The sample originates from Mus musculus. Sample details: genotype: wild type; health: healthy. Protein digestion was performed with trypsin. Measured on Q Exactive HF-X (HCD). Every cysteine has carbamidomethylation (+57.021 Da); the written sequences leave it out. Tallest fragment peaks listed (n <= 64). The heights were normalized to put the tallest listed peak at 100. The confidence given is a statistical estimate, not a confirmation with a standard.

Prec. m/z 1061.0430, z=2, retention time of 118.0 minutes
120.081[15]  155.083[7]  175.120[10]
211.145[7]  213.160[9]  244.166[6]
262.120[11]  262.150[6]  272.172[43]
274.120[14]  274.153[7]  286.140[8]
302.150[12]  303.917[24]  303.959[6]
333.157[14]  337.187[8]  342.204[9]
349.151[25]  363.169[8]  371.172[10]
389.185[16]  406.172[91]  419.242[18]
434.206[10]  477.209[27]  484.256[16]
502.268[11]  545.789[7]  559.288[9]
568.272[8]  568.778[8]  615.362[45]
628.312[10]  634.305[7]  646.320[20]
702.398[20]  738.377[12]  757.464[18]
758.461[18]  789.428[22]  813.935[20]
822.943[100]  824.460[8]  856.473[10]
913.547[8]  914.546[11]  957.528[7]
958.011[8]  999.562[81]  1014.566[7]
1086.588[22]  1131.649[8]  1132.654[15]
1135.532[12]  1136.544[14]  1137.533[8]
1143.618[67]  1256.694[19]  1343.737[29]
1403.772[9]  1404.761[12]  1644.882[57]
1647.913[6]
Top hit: [+43.0058]-TFGGAPGFSLGSPLSSPVFPR, probable
Mods: carbamylation on the N-terminus | Calculated monoisotopic mass: 2120.0691 Da | Share of listed intensity explained: 68% | Protein match: Desmin (Des, P31001) | Residues: 17-37 | Taxon: Mus musculus | Residues whose order the peaks leave open: T1-G3, P6-F8, P13-L14, P17-V18
What each peak is:
120.081[15][imm. F]  155.083[7][internal PG]  175.120[10][y1]
211.145[7][internal PL]  213.160[9][?]  244.166[6][?]
262.120[11][internal FGG]  262.150[6][?]  272.172[43][y2]
274.120[14][b2-H2O]  274.153[7][?]  286.140[8][?]
302.150[12][internal PGF]  303.917[24][?]  303.959[6][?]
333.157[14][internal FGGA]  337.187[8][?]  342.204[9][?]
349.151[25][b3]  363.169[8][?]  371.172[10][?]
389.185[16][internal PGFS]  406.172[91][b4]  419.242[18][y3]
434.206[10][?]  477.209[27][b5]  484.256[16][?]
502.268[11][internal PGFSL]  545.789[7][?]  559.288[9][internal PGFSLG]
568.272[8][?]  568.778[8][?]  615.362[45][y5]
628.312[10][?]  634.305[7][?]  646.320[20][?]
702.398[20][y6]  738.377[12][?]  757.464[18][?]
758.461[18][?]  789.428[22][y7]  813.935[20][y16-H2O 2+]
822.943[100][y16 2+]  824.460[8][?]  856.473[10][?]
913.547[8][?]  914.546[11][?]  957.528[7][?]
958.011[8][?]  999.562[81][y9]  1014.566[7][?]
1086.588[22][y10]  1131.649[8][?]  1132.654[15][?]
1135.532[12][?]  1136.544[14][?]  1137.533[8][?]
1143.618[67][y11]  1256.694[19][y12]  1343.737[29][y13]
1403.772[9][?]  1404.761[12][?]  1644.882[57][y16]
1647.913[6][?]